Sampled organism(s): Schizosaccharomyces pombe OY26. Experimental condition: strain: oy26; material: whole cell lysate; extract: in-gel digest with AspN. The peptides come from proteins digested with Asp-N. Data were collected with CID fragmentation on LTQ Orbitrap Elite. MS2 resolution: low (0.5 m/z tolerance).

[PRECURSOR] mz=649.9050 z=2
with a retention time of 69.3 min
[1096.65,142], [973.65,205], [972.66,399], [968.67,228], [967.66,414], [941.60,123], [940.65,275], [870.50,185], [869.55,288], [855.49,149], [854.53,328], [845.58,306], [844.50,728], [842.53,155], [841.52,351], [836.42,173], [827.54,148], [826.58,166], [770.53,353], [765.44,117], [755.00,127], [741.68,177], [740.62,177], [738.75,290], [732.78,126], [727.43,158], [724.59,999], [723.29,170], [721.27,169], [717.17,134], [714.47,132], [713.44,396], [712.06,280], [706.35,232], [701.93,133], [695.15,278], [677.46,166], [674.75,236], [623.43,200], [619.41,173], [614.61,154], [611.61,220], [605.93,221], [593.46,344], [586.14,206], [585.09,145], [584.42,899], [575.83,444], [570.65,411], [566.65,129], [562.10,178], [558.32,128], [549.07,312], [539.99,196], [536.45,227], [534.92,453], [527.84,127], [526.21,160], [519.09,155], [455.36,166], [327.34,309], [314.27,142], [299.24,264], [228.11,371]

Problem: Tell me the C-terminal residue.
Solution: Leucine or isoleucine, i.e. L/I.

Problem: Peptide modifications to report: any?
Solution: No, nothing to report.

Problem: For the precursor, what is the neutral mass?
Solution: 1297.795 Da, obtained as 2 × (m/z − 1.00728).

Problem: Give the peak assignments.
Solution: 558.32 y5+; 844.50 y8+; 972.66 y9+; 536.45 y10++; 614.61 y12++; 228.11 b3+; 327.34 b4+; 455.36 b5+; 854.53 b9+; 967.66 b10+; 1096.65 b11+; 549.07 b11++; 584.42 b12++; 623.43 b7-NH3+; 299.24 a4+; 826.58 a9+ or y8-H2O+; 845.58 y8+ isotope; 855.49 b9+ isotope; 968.67 b10+ isotope; 973.65 y9+ isotope

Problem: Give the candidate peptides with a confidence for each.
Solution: AGVVKGKTLLEAI [99%]

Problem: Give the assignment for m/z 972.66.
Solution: The peak at m/z 972.66 is y9+: the last 9 residues (KGKTLLEAI), charge 1+.

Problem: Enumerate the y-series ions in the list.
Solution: y5, y8, y9, y10 and y12.

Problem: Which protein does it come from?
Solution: Elongation factor 1-alpha-A (tef101, P0CT53), residues 218 to 230 (not unique: other genes encoding it, 1).